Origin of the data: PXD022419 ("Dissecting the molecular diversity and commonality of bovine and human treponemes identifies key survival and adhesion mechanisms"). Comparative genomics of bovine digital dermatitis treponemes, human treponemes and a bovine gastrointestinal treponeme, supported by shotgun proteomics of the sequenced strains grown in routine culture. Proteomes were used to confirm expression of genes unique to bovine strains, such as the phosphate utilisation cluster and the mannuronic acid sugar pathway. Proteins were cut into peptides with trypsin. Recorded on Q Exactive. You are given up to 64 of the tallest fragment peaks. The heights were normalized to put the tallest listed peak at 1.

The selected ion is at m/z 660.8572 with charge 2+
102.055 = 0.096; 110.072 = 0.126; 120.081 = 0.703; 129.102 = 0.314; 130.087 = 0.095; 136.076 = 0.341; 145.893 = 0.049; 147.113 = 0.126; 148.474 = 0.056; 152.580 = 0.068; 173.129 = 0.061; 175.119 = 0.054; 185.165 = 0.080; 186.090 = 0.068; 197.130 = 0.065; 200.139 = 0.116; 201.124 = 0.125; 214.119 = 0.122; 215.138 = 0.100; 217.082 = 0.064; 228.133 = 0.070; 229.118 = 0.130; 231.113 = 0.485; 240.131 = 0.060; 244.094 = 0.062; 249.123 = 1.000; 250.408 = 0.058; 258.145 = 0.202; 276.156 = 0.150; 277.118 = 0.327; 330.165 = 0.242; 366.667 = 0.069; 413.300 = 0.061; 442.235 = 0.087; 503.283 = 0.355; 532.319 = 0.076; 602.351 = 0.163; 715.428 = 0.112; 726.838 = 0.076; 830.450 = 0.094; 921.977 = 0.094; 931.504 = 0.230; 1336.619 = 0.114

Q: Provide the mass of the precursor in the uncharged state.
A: 1319.700 Da, which is the difference m/z − 1.00728 multiplied by 2.

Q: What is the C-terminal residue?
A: Lysine, i.e. K.

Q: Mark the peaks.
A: 147.11 y1 +K | 276.16 y2 +E | 503.28 y4 +NI | 602.35 y5 +V | 715.43 y6 +I | 830.45 y7 +D | 931.50 y8 +T | 277.12 b2 +EF | 129.10 y1-H2O | 130.09 y1-NH3 | 258.15 y2-H2O | 102.06 a1 | 249.12 a2 | 197.13 LT-H2O internal | 200.14 NI-CO internal | 201.12 DI-CO internal | 214.12 VN internal | 215.14 LT internal | 217.08 TD internal | 228.13 NI internal | 229.12 DI internal | 330.17 LTD internal | 120.08 imm(F)

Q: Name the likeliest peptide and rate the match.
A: EFLTDIVNIEK
Chance of being right: 0.99

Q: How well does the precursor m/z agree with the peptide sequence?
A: The deviation from the calculated m/z of 660.8559 is +1.9 ppm.

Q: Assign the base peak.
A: Identity of m/z 249.123: a2 - the first 2 residues (EF), charge 1+, minus CO.

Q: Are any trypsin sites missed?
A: It has none.